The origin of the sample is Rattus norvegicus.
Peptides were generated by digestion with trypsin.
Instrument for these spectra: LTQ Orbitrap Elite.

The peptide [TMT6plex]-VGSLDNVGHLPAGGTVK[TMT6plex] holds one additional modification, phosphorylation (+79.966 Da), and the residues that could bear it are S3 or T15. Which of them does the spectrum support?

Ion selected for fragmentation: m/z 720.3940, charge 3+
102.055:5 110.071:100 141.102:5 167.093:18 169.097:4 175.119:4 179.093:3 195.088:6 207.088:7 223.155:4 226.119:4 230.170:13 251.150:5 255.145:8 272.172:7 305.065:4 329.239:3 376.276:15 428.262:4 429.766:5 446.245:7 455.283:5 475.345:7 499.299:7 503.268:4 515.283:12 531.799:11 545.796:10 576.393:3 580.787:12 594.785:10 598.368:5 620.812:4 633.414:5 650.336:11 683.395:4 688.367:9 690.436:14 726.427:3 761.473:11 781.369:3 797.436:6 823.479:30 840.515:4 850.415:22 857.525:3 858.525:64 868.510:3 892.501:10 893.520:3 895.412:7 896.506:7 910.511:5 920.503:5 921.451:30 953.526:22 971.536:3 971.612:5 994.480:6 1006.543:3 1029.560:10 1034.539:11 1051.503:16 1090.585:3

The site of modification is S3; the peptide is [TMT6plex]-VGS[Phospho]LDNVGHLPAGGTVK[TMT6plex]. The signal assigned to y5 at 690.436, y7 at 858.525 and b8 at 1051.503 is compatible with S3 and not with T15.

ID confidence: confident
Assignments: 110.071 Imm-H, 858.525 y7, 953.526 b8-98, 167.093 int(GH-28), 1051.503 b8, 376.276 y1, 690.436 y5, 230.170 cleaved tag, 761.473 y6, 594.785 b9^2+, 545.796 b9-98^2+, 475.345 y2, 896.506 b7-98, 895.412 b6, 797.436 b6-98, 994.480 b7, 195.088 int(GH), 633.414 y4, 455.283 b3-98, 429.766 y7^2+, 251.150 int(HL), 141.102 int(PA-28), 971.612 y8, 683.395 b5-98, 169.097 int(PA), 226.119 int(PAG), 223.155 int(HL-28), 840.515 y7-18, 576.393 y3, 781.369 b5, 329.239 b1, 1090.585 b9-98